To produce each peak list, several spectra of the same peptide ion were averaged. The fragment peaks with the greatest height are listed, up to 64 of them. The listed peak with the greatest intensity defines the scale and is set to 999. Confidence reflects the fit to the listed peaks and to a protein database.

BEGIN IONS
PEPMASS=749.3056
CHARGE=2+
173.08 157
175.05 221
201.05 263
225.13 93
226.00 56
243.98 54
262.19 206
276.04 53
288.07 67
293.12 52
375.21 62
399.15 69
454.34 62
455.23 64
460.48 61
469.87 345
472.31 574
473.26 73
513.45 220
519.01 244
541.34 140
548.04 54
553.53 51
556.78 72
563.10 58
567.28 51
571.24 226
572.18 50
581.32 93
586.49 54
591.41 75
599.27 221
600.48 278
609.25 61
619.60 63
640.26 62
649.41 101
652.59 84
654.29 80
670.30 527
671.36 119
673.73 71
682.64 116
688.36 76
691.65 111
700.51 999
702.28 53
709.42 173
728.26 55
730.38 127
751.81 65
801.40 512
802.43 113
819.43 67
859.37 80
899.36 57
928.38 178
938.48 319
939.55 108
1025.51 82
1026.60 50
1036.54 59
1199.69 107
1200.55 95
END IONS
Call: AESSSHMES[Phospho]PLSR (secure, 99%)
Cleavages seen: 9 of 12 | Order not shown by the fragments: A1-E2, P10-L11
Interpreted peaks: 700.51: prec-98^2+, 472.31: y4, 670.30: y6-98, 801.40: y7-98, 469.87: y8-98^2+, 938.48: y8-98, 600.48: y11-98^2+, 201.05: b2, 519.01: y8^2+, 571.24: a6, 175.05: y1, 599.27: b6, 513.45: y9-98^2+ or b10-98^2+, 262.19: y2, 928.38: b9-98, 173.08: a2, 541.34: y5-98, 730.38: b7, 671.36: y6-98 13C, 802.43: y7-98 13C, 939.55: y8-98 13C, 1199.69: y11-98, 649.41: y11^2+, 1200.55: y11-98 13C, 581.32: b6-18, 1025.51: y9-98 or b10-98, 859.37: b8, 473.26: y4 13C, 556.78: y10-98^2+, 288.07: b3, 455.23: y4-17, 454.34: y4-18, 1036.54: y8, 899.36: y7, 702.28: a7

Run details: Derived from Zea mays. The spectra were recorded with HCD fragmentation. Fragment masses are of low resolution, good to about 0.5 m/z.